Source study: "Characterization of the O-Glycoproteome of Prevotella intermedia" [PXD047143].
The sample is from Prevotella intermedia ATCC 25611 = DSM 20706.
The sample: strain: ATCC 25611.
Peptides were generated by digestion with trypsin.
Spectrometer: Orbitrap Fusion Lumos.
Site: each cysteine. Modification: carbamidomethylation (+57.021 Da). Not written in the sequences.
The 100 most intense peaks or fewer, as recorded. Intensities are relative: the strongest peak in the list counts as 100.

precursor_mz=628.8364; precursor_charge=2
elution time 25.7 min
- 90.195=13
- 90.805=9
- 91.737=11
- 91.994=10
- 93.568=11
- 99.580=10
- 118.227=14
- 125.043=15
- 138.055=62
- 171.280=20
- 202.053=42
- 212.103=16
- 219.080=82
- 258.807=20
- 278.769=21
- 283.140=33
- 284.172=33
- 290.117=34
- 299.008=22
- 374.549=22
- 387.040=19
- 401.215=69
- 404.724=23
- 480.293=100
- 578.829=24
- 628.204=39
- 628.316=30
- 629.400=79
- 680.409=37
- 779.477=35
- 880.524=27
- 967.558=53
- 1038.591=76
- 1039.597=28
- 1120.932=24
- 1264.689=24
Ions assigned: 219.08: b2, 284.17: y2, 290.12: b3, 480.29: y4, 680.41: y6, 779.48: y7, 880.52: y8, 967.56: y9, 1038.59: y10, 1039.60: y10+i
Top hit: AM(+15.99)ASTVSIPVHK - toss-up; or AM(+15.99)ASTVSLPVHK - toss-up
The I/L forms fit the peaks equally well.
Measured neutral mass: 1255.658 Da